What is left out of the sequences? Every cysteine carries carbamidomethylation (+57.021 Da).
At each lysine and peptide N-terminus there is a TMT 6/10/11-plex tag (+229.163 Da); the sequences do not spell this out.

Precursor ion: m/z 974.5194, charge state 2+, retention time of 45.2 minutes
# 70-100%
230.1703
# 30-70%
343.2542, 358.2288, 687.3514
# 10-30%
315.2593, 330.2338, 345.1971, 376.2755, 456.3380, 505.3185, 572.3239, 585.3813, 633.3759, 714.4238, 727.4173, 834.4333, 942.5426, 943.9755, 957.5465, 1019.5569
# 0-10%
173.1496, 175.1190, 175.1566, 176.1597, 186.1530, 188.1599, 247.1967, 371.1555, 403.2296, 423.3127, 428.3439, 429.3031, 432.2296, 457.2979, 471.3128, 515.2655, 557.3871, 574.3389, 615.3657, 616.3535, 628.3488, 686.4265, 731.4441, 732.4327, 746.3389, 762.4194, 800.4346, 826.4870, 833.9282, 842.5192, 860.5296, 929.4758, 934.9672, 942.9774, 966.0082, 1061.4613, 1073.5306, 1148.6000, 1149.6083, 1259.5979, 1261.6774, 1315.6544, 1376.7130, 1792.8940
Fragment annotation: y1 = 376.2755, y2 = 505.3185, y3 = 633.3759, y4 = 762.4194, y7 = 1019.5569, y8 = 1148.6000, y9 = 1261.6774, y10 = 1376.7130, b1 = 358.2288, b2 = 457.2979, b3 = 572.3239, b4 = 687.3514, b5 = 800.4346, b6 = 929.4758, b8 = 1073.5306, b10 = 1315.6544, y3-H2O = 615.3657, y3-NH3 = 616.3535, a1 = 330.2338, a2 = 429.3031, precursor-NH3 2+ = 966.0082, whole tag = 230.1703
Putative peptide: QVDDLEGSLEQEK (very high)
Modified residues: only the fixed ones
Mass error: +2.1 ppm
Explained intensity: 48%
Bonds covered: 11 of 12
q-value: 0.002
Measured neutral mass: 1947.024 Da
Peptide ends: one end was not made by the enzyme
Order not fixed by the main ion series: G7-S8

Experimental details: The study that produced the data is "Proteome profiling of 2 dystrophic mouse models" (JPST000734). The sample was sourced from Mus musculus. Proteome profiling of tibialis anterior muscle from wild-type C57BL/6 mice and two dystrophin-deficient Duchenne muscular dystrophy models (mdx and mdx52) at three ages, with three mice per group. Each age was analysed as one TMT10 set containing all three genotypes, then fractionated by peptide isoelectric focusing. Conditions of this sample: strain: C57BL/6 background; material: tibialis anterior muscle; health: mixed: healthy and Duchenne muscular dystrophy models; multiplexed genotypes: wild type, mdx, mdx52 (3 mice each); fraction: IEF fraction 08. The protein sample was treated with trypsin for digestion. Spectra were recorded on Q Exactive using HCD fragmentation.